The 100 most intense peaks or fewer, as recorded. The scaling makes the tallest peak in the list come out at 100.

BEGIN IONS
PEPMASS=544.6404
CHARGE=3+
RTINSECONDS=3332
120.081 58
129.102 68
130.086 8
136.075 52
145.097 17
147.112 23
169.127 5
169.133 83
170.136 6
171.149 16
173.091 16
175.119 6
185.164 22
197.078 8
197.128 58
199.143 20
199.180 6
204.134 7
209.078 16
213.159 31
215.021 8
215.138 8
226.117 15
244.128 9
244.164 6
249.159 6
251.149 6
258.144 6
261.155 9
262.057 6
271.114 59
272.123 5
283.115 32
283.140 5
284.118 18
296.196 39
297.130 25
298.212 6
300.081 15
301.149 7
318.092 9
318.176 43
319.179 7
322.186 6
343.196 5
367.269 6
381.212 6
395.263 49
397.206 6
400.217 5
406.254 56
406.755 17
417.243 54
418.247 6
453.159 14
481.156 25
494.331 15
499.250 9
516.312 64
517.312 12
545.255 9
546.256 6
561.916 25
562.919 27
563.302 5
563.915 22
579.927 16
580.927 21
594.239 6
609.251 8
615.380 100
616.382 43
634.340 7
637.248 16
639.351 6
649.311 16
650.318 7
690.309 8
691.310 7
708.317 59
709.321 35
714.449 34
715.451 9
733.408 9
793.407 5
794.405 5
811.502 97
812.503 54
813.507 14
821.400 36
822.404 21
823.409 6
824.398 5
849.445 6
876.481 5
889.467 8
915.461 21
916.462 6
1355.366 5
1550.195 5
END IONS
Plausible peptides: {"VKDSDYIPVVVVGNK": 0.99}
Mods: none; Calculated mass: 1630.8930 Da; Precursor mass error: +3.9 ppm; Intensity explained: 56%; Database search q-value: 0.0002; Protein: Ras-like protein 1 (RAS1, P01119); Position in protein: 110-124; Order taken from the database: V1-D3, S4-Y6
Peak assignments: 615.380 -> y6+, 811.502 -> y8+, 129.102 -> y1-H2O+, 516.312 -> y5+, 708.317 -> b6+, 406.254 -> y8++, 812.503 -> y8+ 13C, 417.243 -> y4+, 136.075 -> Imm-Y, 395.263 -> int PVVV, 616.382 -> y6+ 13C, 318.176 -> y3+, 296.196 -> int PVV, 821.400 -> b7+, 709.321 -> b6+ 13C, 714.449 -> y7+, 481.156 -> int DSDY, 147.112 -> y1+, 822.404 -> b7+ 13C, 406.755 -> y8++ 13C, 300.081 -> int DSD-H2O, 494.331 -> int PVVVV, 813.507 -> y8+ 13C2, 517.312 -> y5+ 13C, 318.092 -> int DSD, 261.155 -> y2+, 715.451 -> y7+ 13C, 244.128 -> y2-NH3+, 690.309 -> b6-H2O+, 130.086 -> y1-NH3+, 301.149 -> y3-NH3+, 319.179 -> y3+ 13C, 691.310 -> b6-H2O+ 13C, 298.212 -> int VVV, 823.409 -> b7+ 13C2, 418.247 -> y4+ 13C, 400.217 -> y4-NH3+, 343.196 -> b3+, 793.407 -> a7+, 794.405 -> a7+ 13C

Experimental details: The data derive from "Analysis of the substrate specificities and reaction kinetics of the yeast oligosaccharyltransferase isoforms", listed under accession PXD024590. The material is from Saccharomyces cerevisiae. Sample details: strain: BY4742 derivative; material: purified oligosaccharyltransferase complex; genotype: OST3 complex only (ost6 deletion, OST3 overexpression, OST4-1D4 tag); extract: tryptic peptides, EndoH deglycosylated. Enzymatic digestion was performed using trypsin. Instrument = Q Exactive; fragmentation = HCD.